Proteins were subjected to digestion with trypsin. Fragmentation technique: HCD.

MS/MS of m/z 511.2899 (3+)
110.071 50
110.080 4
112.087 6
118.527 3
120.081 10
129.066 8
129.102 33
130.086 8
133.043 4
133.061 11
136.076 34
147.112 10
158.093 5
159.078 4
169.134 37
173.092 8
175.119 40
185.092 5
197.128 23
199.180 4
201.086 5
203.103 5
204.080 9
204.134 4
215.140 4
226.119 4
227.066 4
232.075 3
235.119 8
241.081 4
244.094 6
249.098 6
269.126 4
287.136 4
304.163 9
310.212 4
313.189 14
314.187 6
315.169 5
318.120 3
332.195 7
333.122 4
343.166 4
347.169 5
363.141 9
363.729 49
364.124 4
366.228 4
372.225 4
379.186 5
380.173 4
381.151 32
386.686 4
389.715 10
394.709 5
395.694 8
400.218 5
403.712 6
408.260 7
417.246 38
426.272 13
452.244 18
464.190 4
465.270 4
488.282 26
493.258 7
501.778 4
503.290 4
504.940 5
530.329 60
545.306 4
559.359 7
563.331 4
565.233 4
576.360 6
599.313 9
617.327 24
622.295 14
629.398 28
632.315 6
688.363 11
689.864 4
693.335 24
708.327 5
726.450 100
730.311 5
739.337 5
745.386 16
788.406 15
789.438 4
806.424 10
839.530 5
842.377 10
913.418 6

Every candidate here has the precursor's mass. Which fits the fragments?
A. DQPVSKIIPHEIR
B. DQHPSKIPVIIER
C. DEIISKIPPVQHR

Selected: B, DQHPSKIPVIIER. Count of matched b and y ions: 3 for A, 18 for B and 1 for C.

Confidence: 99%
Peak assignments:
175.119: y_1
304.163: y_2
417.246: y_3
530.329: y_4
629.398: y_5
726.450: y_6
363.729: y_6++
839.530: y_7
576.360: y_10++
244.094: b_2
381.151: b_3
565.233: b_5
693.335: b_6
347.169: b_6++
806.424: b_7
403.712: b_7++
452.244: b_8++
501.778: b_9++
158.093: y_1-NH3
287.136: y_2-NH3
400.218: y_3-NH3
227.066: b_2-NH3
363.141: b_3-H2O
364.124: b_3-NH3
788.406: b_7-H2O
394.709: b_7-H2O++
493.258: b_9-NH3++
169.134: int(PV-CO)
185.092: int(PS)
197.128: int(PV)
235.119: int(HP)
310.212: int(IPV)
313.189: int(PSK)
426.272: int(PSKI)
110.071: immonium H
112.087: immonium R-NH3